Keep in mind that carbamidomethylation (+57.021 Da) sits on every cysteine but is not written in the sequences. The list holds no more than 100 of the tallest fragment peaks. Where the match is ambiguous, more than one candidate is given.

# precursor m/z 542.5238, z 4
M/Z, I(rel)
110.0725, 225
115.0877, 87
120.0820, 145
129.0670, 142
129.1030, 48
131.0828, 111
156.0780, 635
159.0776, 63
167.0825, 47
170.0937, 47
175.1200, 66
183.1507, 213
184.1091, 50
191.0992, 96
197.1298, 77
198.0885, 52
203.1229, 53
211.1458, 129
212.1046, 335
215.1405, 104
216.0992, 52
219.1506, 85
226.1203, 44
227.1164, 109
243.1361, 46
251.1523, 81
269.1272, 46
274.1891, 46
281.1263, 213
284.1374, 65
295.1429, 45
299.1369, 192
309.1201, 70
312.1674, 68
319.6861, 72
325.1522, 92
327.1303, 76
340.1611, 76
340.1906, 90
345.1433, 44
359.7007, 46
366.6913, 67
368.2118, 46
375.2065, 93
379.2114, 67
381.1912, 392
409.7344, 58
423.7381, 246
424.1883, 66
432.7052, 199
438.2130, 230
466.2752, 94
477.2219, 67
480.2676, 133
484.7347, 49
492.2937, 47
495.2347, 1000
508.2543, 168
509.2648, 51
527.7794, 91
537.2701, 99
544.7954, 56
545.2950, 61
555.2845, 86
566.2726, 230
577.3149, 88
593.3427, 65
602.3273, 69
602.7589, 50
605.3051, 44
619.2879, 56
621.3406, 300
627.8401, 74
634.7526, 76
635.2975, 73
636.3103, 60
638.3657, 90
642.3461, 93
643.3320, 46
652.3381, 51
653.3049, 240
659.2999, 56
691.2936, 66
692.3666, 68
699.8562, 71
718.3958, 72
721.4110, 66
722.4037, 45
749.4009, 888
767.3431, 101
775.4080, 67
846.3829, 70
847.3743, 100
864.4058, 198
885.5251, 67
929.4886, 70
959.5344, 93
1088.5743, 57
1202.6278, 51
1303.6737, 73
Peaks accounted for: imm H (110.0725); b2 (129.0670); GT-CO internal (131.0828); y1 (156.0780); GT internal (159.0776); PL-CO internal (183.1507); PN-CO internal (184.1091); y4^2+ (191.0992); GGT-H2O internal (198.0885); PL internal (211.1458); PN internal (212.1046); EL-CO internal (215.1405); GGT internal (216.0992); QP internal (226.1203); y2 (227.1164); EL internal (243.1361); LH internal (251.1523); GGPG internal (269.1272); PNS-H2O internal (281.1263); y3 (284.1374); PNS internal (299.1369); PLE internal (340.1906); EGGT internal (345.1433); b7-NH3^2+ (366.6913); b7^2+ (375.2065); HLQ internal (379.2114); y4 (381.1912); y10-NH3^2+ (424.1883); y10^2+ (432.7052); y5 (438.2130); b9^2+ (480.2676); LHLQ internal (492.2937); y6 (495.2347); b5 (508.2543); b10^2+ (544.7954); b10^2+ 13C (545.2950); PLEGGT internal (555.2845); y7 (566.2726); a6 (593.3427); b6 (621.3406); y8-H2O (635.2975); b13-H2O^2+ (643.3320); b13^2+ (652.3381); y8 (653.3049); b7 (749.4009); y9 (767.3431); y10-NH3 (847.3743); y10 (864.4058); b9 (959.5344); b10 (1088.5743); b12 (1202.6278); b13 (1303.6737)
Best candidate: GAELHLQPLEGGTPNSAGGPGAH (near certain)
PTMs: none | Formula: C92H143N29O32 | Error: +9.5 ppm | Protein match: A disintegrin and metalloproteinase with thrombospondin motifs 4 (ADAMTS4, O75173) | Location: 157-179 | Protein's organism: Homo sapiens | Precursor neutral mass: 2166.066 Da | Order not shown by the fragments: G1-A2, E3-H5, P8-L9

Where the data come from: Taxonomy: Homo sapiens. Which fragmentation method? HCD.